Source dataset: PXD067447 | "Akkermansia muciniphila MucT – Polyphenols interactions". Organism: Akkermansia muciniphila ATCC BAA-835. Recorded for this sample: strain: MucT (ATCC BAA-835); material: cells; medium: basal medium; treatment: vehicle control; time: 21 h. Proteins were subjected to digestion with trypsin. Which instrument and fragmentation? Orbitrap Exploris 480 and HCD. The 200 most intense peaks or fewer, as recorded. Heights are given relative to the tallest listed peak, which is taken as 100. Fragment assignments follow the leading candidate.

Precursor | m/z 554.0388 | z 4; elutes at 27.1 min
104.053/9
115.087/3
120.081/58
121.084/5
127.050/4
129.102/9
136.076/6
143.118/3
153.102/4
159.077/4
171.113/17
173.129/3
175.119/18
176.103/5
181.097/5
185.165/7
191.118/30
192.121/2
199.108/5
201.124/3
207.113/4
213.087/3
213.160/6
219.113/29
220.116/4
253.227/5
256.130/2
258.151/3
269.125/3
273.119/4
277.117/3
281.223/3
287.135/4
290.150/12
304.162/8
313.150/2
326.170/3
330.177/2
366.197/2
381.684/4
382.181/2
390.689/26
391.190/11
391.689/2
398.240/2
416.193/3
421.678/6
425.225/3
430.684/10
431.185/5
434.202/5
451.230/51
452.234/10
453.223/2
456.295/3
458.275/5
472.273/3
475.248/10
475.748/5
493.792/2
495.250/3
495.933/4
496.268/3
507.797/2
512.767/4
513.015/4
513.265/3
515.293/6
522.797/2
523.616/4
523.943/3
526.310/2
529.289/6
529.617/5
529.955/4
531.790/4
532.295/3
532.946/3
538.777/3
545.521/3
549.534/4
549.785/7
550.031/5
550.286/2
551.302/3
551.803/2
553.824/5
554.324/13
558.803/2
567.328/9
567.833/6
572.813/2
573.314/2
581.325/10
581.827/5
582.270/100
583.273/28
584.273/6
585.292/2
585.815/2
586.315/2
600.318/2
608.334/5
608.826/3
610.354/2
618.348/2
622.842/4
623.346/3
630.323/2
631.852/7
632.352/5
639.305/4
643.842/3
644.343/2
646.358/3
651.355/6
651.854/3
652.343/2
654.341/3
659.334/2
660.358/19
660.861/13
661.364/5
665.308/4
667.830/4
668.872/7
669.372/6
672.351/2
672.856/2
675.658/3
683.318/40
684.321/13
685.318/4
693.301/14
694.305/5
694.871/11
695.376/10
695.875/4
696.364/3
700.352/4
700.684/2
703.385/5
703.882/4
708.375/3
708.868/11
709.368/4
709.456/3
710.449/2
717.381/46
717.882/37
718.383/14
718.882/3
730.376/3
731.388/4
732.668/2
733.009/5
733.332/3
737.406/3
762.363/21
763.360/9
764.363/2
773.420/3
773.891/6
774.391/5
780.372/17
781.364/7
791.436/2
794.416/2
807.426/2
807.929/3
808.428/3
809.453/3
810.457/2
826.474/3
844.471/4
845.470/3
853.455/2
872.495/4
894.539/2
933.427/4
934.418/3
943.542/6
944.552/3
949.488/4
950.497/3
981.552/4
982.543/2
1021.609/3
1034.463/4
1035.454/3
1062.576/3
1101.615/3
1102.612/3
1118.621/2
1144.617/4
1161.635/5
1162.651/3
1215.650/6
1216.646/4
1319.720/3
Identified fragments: [(175.119, "y1"), (304.162, "y2"), (451.230, "y3"), (582.270, "y4"), (683.318, "y5"), (780.372, "y6"), (390.689, "y6^2"), (219.113, "b2"), (290.150, "b3"), (737.406, "b6"), (949.488, "b8"), (475.248, "b8^2"), (1062.576, "b9"), (531.790, "b9^2"), (1161.635, "b10"), (581.325, "b10^2"), (631.852, "b11^2"), (1319.720, "b12"), (660.358, "b12^2"), (717.381, "b13^2"), (287.135, "y2-NH3"), (434.202, "y3-NH3"), (665.308, "y5-H2O"), (762.363, "y6-H2O"), (381.684, "y6-H2O^2"), (933.427, "y8-H2O"), (934.418, "y8-NH3"), (1144.617, "b10-NH3"), (572.813, "b10-NH3^2"), (622.842, "b11-H2O^2"), (651.355, "b12-H2O^2"), (708.375, "b13-H2O^2"), (708.868, "b13-NH3^2"), (807.426, "b15-H2O^2"), (191.118, "a2"), (549.534, "precursor-H2O^4"), (159.077, "int TG"), (171.113, "int PT-CO"), (173.129, "int VT-CO"), (181.097, "int PT-H2O"), (185.165, "int LV-CO"), (199.108, "int PT"), (201.124, "int VT"), (213.087, "int PD"), (213.160, "int LV"), (269.125, "int GNP"), (273.119, "int TGN"), (277.117, "int FE"), (313.150, "int NPT"), (326.170, "int PDL"), (104.053, "immonium M"), (120.081, "immonium F"), (136.076, "immonium Y"), (121.084, "immonium F+i"), (192.121, "a2+i"), (220.116, "b2+i"), (391.190, "y6^2+i"), (391.689, "y6^2+2i"), (452.234, "y3+i"), (475.748, "b8^2+i"), (532.295, "b9^2+i"), (549.785, "precursor-H2O^4+i"), (550.031, "precursor-H2O^4+2i"), (550.286, "precursor-H2O^4+3i"), (573.314, "b10-NH3^2+i"), (581.827, "b10^2+i"), (583.273, "y4+i"), (584.273, "y4+2i"), (623.346, "b11-H2O^2+i"), (632.352, "b11^2+i"), (651.854, "b12-H2O^2+i"), (660.861, "b12^2+i"), (661.364, "b12^2+2i"), (684.321, "y5+i"), (709.368, "b13-NH3^2+i"), (717.882, "b13^2+i"), (718.383, "b13^2+2i"), (718.882, "b13^2+3i"), (763.360, "y6-H2O+i"), (764.363, "y6-H2O+2i"), (807.929, "b15-H2O^2+i"), (808.428, "b15-H2O^2+2i"), (950.497, "b8+i")]
Peptide candidates:
- FAAYKRPDLVTGNPTMFER (99%)
Mods: none
Error: +7.3 ppm
Matched intensity: 66%
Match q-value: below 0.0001
From protein: Alpha-glucan phosphorylase (Amuc_0235, B2UMC9)
Residues: 358-376
Residues whose order the peaks leave open: F1-A2, Y4-R6, P7-D8